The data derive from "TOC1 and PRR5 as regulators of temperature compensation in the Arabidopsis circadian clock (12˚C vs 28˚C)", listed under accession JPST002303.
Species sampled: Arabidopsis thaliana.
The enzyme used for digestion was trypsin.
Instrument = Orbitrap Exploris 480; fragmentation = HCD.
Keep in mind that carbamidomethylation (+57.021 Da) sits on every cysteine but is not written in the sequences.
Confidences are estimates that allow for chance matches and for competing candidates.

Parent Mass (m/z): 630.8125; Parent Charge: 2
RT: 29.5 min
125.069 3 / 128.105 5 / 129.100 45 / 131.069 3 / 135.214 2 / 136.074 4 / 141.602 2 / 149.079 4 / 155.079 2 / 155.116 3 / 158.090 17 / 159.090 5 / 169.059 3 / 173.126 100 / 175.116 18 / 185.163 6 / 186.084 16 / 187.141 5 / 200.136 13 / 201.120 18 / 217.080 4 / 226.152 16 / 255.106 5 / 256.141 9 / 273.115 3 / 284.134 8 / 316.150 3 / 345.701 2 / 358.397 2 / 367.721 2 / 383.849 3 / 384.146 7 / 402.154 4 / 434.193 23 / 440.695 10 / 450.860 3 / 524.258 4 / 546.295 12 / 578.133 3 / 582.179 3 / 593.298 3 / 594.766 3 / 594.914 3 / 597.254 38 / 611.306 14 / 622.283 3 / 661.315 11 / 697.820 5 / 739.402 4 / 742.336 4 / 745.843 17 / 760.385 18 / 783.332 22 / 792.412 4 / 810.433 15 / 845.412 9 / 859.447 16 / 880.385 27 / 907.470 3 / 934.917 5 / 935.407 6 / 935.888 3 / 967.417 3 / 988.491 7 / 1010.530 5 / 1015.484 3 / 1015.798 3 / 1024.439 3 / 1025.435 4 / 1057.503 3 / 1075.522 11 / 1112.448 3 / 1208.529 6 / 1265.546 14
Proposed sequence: NASEVVDSAVNR, very high
Mods: none
Formula: C50H85N17O21
Theoretical neutral mass: 1259.6106 Da
Explained intensity: 21%
Backbone bonds with an ion: 7 of 11
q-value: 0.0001
Order not shown by the fragments: N1-A2, S8-N11
What each peak is: 175.116: y1, 546.295: y5, 661.315: y6, 760.385: y7, 859.447: y8, 988.491: y9, 1075.522: y10, 186.084: b2, 273.115: b3, 402.154: b4, 1057.503: y10-H2O, 169.059: b2-NH3, 255.106: b3-H2O, 384.146: b4-H2O, 158.090: a2
Looks chimeric with: TVAKPKGPSGSPWYGSDR (3+, m/z 630.65): 201.120: b2, 434.193: y4, 597.254: y5, 783.332: y6, 880.385: y7, 967.417: y8, 1024.439: y9